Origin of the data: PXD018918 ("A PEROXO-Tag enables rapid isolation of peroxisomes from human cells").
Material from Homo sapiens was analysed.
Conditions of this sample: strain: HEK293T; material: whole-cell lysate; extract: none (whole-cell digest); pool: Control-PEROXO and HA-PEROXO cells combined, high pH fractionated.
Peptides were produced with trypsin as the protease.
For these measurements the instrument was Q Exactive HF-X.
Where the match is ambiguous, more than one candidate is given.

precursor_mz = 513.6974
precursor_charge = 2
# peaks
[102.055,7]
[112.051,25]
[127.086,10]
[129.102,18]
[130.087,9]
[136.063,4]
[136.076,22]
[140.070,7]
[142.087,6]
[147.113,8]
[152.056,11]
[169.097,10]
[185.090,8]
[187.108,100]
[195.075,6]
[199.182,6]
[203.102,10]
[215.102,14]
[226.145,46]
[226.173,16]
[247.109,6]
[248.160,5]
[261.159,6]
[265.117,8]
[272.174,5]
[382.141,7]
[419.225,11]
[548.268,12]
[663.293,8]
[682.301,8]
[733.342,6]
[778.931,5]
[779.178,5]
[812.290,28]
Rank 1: DVC(+45.99)DEGNTK [99%]
Molecular formula: C38H63N11O18S2; Precursor error: +0.8 ppm; Taxon: Bos taurus; Observed mass: 1025.380 Da
Identified fragments:
147.113 → y1
248.160 → y2
419.225 → y4
548.268 → y5
663.293 → y6
812.290 → y7
215.102 → b2
129.102 → y1-H2O
130.087 → y1-NH3
187.108 → a2
102.055 → immonium E